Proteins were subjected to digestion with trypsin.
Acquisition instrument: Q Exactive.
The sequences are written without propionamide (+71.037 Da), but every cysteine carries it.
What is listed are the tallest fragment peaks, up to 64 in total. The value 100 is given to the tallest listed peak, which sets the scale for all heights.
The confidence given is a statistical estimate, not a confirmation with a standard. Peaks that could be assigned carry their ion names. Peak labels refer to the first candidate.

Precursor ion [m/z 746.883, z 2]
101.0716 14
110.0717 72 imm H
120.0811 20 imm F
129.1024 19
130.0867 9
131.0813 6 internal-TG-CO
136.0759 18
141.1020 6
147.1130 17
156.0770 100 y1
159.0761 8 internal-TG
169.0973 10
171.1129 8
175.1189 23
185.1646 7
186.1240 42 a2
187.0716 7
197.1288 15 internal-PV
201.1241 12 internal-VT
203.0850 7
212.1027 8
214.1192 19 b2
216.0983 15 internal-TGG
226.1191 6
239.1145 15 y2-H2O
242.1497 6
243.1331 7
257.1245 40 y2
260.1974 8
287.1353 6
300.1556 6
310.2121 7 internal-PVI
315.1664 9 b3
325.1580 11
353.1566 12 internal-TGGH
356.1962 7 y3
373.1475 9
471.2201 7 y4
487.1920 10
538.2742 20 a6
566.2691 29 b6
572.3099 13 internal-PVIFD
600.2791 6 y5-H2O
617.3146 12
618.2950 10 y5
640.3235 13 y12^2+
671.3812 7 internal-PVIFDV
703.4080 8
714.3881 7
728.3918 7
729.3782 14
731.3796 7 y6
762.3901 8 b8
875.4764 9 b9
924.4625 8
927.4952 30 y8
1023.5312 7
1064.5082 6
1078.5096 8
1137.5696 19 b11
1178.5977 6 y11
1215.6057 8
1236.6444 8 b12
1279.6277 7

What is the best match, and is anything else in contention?
1. NVTGGHPVIFDVTH, probability 99%

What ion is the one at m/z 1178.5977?
The signal at m/z 1178.5977 corresponds to y11, namely the last 11 residues (GGHPVIFDVTH), charge 1+.

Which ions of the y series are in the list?
y1, y2, y3, y4, y5, y6, y8, y11 and y12.

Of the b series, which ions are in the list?
b2, b3, b6, b8, b9, b11 and b12.